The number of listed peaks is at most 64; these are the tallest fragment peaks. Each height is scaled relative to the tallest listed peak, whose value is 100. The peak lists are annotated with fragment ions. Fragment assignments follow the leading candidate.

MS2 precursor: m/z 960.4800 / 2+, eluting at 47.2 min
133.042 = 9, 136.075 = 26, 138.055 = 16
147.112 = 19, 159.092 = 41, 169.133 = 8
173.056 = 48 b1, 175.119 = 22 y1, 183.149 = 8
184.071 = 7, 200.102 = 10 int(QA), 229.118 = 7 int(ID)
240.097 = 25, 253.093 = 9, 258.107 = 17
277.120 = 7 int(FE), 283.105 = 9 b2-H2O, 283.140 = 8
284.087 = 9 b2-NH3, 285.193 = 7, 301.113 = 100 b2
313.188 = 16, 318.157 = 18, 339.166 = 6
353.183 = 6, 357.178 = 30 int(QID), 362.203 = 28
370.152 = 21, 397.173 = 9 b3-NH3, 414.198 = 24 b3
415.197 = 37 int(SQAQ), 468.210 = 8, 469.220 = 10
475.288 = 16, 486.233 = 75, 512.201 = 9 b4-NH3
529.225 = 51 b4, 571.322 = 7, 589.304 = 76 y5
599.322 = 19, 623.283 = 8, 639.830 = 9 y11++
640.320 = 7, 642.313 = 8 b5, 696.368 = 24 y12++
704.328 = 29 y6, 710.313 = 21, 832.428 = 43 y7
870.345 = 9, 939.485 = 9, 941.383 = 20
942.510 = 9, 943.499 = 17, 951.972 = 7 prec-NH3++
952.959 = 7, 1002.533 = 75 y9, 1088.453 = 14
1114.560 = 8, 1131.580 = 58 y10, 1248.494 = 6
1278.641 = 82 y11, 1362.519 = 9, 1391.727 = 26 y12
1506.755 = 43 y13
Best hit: [Carbamyl]-EQIDIFEGIKDSQAQR
Estimated confidence: near certain, 99%
Modified residues: carbamylation on the N-terminus
Molecular formula: C81H130N24O30
Error: +3.6 ppm
Share of listed intensity explained: 60%
Protein match: Succinate--CoA ligase [GDP-forming] subunit beta, mitochondrial (SUCLG2, Q96I99)
Protein positions: 191-206
Species: Homo sapiens
Precursor neutral mass: 1918.945 Da
Residues the ladder does not order: G8-I9, S12-Q15

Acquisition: The biological source of the sample is Homo sapiens. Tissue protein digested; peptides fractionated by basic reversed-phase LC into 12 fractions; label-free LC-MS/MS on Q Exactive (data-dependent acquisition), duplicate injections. Conditions of this sample: material: lung tissue; clinical group: lung squamous cell carcinoma tumor; method: label-free LC-MS/MS, Q Exactive, basic reversed-phase fractionation; fraction: bRPLC fraction 01. Peptides were generated by digestion with trypsin. The fragmentation method was HCD.